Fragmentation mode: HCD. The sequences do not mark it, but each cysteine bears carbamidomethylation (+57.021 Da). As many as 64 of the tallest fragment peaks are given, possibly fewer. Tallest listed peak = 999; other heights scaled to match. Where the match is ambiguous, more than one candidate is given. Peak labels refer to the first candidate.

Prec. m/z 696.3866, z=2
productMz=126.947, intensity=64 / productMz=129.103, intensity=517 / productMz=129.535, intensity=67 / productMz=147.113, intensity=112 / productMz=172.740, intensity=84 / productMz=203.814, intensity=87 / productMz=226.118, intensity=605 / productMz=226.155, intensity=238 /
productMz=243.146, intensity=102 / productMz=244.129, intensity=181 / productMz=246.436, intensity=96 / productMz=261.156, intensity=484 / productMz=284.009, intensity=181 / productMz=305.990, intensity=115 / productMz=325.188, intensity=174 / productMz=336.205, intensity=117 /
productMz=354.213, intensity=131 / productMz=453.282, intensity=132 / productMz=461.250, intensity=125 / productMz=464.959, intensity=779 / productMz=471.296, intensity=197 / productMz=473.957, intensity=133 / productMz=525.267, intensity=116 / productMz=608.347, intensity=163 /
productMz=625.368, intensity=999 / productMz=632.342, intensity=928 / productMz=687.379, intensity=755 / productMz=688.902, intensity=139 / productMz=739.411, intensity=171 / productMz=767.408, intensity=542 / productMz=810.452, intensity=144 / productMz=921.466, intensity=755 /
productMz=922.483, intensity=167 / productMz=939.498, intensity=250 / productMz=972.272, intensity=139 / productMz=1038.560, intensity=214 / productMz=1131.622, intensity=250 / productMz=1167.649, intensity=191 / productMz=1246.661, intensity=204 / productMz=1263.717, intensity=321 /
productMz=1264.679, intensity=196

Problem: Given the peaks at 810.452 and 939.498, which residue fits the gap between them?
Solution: The observed gap, 129.046, agrees with the residue mass of glutamate (E), 129.043.

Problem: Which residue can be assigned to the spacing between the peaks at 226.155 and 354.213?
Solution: The gap is 128.058, which matches glutamine (Q), residue mass 128.059.

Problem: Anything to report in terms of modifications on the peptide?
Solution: None.

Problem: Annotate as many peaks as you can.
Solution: 129.103 (y1-18); 147.113 (y1); 226.118 (int. PQ); 226.155 (b2); 243.146 (y2-18); 244.129 (y2-17); 261.156 (y2); 325.188 (int. PQV); 336.205 (b3-18); 354.213 (b3); 453.282 (b4); 461.250 (b9(2+)); 471.296 (y4); 525.267 (int. PQVEA); 608.347 (y6-17); 625.368 (y6); 632.342 (y12(2+)); 687.379 (p-18(2+)); 739.411 (y7); 767.408 (b7); 810.452 (y8); 921.466 (b9); 939.498 (y9); 1038.560 (y10); 1131.622 (b11); 1246.661 (y12-17)

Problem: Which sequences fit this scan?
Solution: KPQVEANPGPLNK
Confidence in the match: secure

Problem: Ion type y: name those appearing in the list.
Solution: y1, y2, y4, y6, y7, y8, y9, y10 and y12.

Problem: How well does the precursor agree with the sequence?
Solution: We calculate m/z 696.3857, so the error is +1.3 ppm.